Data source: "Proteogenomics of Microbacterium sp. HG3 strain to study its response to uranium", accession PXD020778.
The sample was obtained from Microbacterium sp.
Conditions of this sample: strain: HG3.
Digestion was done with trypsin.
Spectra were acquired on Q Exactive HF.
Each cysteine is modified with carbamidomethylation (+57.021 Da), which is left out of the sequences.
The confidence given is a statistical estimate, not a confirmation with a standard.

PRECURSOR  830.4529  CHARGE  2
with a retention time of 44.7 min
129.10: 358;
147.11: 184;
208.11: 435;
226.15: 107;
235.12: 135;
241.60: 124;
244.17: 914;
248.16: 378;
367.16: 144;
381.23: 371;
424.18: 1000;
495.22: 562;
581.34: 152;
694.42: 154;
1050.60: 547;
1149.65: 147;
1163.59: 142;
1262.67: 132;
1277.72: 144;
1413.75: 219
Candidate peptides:
1. QPSAGPVSEILTVHPK - 90%
Mods: none; Precursor error: -4.8 ppm; Explained intensity: 67%; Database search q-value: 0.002; Neutral mass: 1658.891 Da; Stretches of unproven order: Q1-I10, T12-V13
Interpreted peaks: 424.18 (b5-NH3); 244.17 (y2); 208.11 (b2-H2O); 381.23 (y3); 129.10 (y1-H2O); 147.11 (y1); 694.42 (y6); 581.34 (y5); 367.16 (b4-NH3); 1163.59 (b12-NH3); 235.12 (internal HP); 1262.67 (b13-NH3); 226.15 (y2-H2O)